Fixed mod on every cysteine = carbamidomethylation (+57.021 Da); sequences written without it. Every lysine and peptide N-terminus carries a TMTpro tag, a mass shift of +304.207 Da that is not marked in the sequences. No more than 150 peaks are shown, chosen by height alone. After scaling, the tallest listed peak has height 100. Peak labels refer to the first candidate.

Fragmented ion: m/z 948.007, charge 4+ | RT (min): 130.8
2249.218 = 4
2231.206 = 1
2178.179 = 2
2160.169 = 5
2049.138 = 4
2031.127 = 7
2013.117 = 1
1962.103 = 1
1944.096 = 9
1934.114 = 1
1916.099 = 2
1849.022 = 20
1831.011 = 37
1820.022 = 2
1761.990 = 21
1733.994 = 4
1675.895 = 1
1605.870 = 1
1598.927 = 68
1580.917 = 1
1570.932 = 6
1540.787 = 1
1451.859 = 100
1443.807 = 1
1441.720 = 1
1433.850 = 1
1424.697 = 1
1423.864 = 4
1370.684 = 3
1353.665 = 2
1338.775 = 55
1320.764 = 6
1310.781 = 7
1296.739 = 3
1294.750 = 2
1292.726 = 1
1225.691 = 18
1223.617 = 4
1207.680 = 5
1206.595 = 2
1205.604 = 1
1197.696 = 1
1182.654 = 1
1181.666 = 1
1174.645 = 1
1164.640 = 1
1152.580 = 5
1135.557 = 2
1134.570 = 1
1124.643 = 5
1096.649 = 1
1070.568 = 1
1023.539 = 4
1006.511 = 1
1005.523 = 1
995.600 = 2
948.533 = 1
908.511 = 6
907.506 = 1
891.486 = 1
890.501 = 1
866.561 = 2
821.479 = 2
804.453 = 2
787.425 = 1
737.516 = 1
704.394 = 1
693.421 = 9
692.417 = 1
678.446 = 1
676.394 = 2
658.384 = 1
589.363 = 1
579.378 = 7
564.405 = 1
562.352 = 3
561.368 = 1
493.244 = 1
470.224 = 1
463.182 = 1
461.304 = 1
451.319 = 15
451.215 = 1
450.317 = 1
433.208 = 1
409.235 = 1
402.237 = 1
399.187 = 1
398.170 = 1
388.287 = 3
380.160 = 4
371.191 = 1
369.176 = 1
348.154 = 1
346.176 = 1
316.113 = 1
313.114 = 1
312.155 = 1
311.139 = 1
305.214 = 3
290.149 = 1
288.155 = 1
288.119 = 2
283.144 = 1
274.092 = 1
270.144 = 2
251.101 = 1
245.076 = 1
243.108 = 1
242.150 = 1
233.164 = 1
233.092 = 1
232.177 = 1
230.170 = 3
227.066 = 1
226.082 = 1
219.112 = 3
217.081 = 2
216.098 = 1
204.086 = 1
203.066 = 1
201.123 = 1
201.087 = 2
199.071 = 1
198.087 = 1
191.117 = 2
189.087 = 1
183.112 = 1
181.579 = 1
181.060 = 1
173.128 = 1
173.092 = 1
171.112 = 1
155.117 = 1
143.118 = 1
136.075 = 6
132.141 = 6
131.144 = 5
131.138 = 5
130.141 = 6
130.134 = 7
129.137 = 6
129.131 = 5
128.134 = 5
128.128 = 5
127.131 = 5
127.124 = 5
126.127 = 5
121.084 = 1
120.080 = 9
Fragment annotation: 1451.86 = b7, 1598.93 = b8, 1338.78 = b6, 1831.01 = b10-H2O, 1761.99 = b9, 1849.02 = b10, 1225.69 = b5, 451.32 = y1, 693.42 = y3, 120.08 = imm(F), 1944.10 = b11-H2O, 2031.13 = b12-H2O, 579.38 = y2, 1310.78 = a6, 130.13 = tag reporter, 130.14 = tag reporter, 136.08 = imm(Y), 132.14 = tag reporter, 1320.76 = b6-H2O, 908.51 = y5, 129.14 = tag reporter, 1570.93 = a8, 127.12 = tag reporter, 127.13 = tag reporter, 131.14 = tag reporter, 131.14 = tag reporter, 2160.17 = b13-H2O, 128.13 = tag reporter, 128.13 = tag reporter, 126.13 = tag reporter, 1207.68 = b5-H2O, 129.13 = tag reporter, 1124.64 = b4, 1152.58 = y7, 1023.54 = y6, 1223.62 = y8, 2049.14 = b12, 380.16 = int FYS-H2O, 2249.22 = b14, 1733.99 = a9, 1423.86 = a7, 305.21 = intact tag, 562.35 = y2-NH3, 219.11 = int AF, 1370.68 = y9, 821.48 = y4, 2178.18 = b13, 995.60 = b3, 270.14 = int SLS-H2O, 288.12 = int SEA, 217.08 = int SE, 804.45 = y4-NH3, 1353.67 = y9-NH3, 191.12 = int AF-CO, 676.39 = y3-NH3, 201.09 = int EA, 1206.60 = y8-NH3, 866.56 = b2, 1135.56 = y7-NH3, 201.12 = int SL, 1006.51 = y6-NH3, 1433.85 = b7-H2O, 1441.72 = y10, 251.10 = int YS, 1962.10 = b11, 1197.70 = a5, 173.13 = int SL-CO, 199.07 = int SE-H2O, 891.49 = y5-NH3, 1580.92 = b8-H2O, 2231.21 = b14-H2O, 316.11 = int AED, 1134.57 = y7-H2O, 561.37 = y2-H2O, 171.11 = int AV, 283.14 = int FY-CO, 216.10 = int SQ, 290.15 = int AFA, 398.17 = int FYS, 1096.65 = a4, 233.09 = int YS-H2O, 242.15 = int AVA, 288.16 = int SLS, 243.11 = int QN, 121.08 = imm(F) iso1, 143.12 = int AV-CO, 183.11 = int SL-H2O, 311.14 = int FY, 737.52 = b1, 463.18 = int FAED, 1934.11 = a11, 1424.70 = y10-NH3, 348.15 = int FAE, 451.22 = int YSLS, 1540.79 = y11, 203.07 = int DS, 245.08 = int ED, 189.09 = int SE-CO, 371.19 = int EAVA, 227.07 = int ED-H2O, 890.50 = y5-H2O, 173.09 = int EA-CO, 1205.60 = y8-H2O, 1174.65 = b15++, 1005.52 = y6-H2O, 198.09 = int SQ-H2O
Leading candidate: KEEETLLFYSLSEAVAFAEDSQNQK
Estimated confidence: almost certain
Alternative assignments: -
Mods: only the fixed ones; Formula: C151[13C]21H269N33[15N]6O55; Calculated mass: 3787.9978 Da; Bond coverage: 24 of 24; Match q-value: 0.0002; Protein match: Sulfate transporter (Slc26a2, Q62273); Neutral mass: 3787.999 Da; Residues whose order the peaks leave open: none

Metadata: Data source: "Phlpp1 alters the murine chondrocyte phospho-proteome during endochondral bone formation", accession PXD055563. The sample derives from Mus musculus. Conditions of this sample: material: chondrocytes; extract: total protein (unenriched); fraction: 03. The enzyme used for digestion was trypsin. The instrument used was Orbitrap Fusion Lumos.